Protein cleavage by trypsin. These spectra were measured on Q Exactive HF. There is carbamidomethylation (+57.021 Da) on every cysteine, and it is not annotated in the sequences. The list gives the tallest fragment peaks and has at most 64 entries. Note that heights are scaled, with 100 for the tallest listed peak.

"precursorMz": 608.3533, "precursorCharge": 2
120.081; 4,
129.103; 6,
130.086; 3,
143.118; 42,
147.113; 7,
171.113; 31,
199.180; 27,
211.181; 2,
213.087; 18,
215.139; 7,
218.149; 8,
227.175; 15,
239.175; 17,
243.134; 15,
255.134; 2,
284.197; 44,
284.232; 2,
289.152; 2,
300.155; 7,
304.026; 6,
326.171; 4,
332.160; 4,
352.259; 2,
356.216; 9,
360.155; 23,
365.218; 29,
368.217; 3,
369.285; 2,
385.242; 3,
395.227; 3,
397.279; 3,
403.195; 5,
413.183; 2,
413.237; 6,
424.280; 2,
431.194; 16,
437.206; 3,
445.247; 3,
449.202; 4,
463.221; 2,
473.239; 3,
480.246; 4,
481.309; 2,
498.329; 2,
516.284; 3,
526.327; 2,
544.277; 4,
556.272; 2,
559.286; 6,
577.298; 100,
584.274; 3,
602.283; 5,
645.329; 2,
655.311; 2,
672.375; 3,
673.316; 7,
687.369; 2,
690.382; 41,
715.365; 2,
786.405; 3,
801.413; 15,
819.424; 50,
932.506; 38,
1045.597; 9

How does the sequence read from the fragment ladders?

For precursor m/z 608.3533 and charge 2+: neutral mass 1214.692 Da.

y series, C-terminal end first, starting from the mass of water plus a proton (19.018):
y1 147.113: +128.095 = K
y2 218.149: +71.036 = A
y3 365.218: +147.069 = F
y4 480.246: +115.028 = D
y5 577.298: +97.052 = P
y6 690.382: +113.084 = L/I
y7 819.424: +129.042 = E
y8 932.506: +113.082 = L/I
y9 1045.597: +113.091 = L/I
Final y -> MH+: 170.10 = a gap that may be A + V, or G + L/I (this step gives no order)

Start at 1.007 (a proton) and follow the b series from the N-terminus:
b2 171.113: +170.106 = a gap that may be A + V, or G + L/I (this step gives no order)
b3 284.197: +113.084 = L/I
b4 397.279: +113.082 = L/I
b5 526.327: +129.048 = E

These steps get as far as (170.106 Da)LLELPDFAK, leaving the gaps open. L is written for L/I.

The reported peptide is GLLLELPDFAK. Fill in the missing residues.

170.106 Da is GL, whose residues add up to 170.106.
Calculated mass 1214.691 Da; observed 1214.692 Da.

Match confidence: secure
Identified fragments: {"120.081": "Imm-F", "129.103": "y1-H2O", "130.086": "y1-NH3", "143.118": "a2", "147.113": "y1", "171.113": "b2", "199.180": "int(LL-CO)", "213.087": "int(PD)", "215.139": "int(LE-CO)", "218.149": "y2", "227.175": "int(LL)", "243.134": "int(LE)", "284.197": "b3", "289.152": "y5^2+", "326.171": "int(LPD)", "356.216": "int(LLE)", "360.155": "int(PDF)", "365.218": "y3", "369.285": "a4", "397.279": "b4", "431.194": "int(PDFA)", "463.221": "y4-NH3", "473.239": "int(LPDF)", "480.246": "y4", "498.329": "a5", "526.327": "b5", "559.286": "y5-H2O", "577.298": "y5", "672.375": "y6-H2O", "690.382": "y6", "801.413": "y7-H2O", "819.424": "y7", "932.506": "y8", "1045.597": "y9"}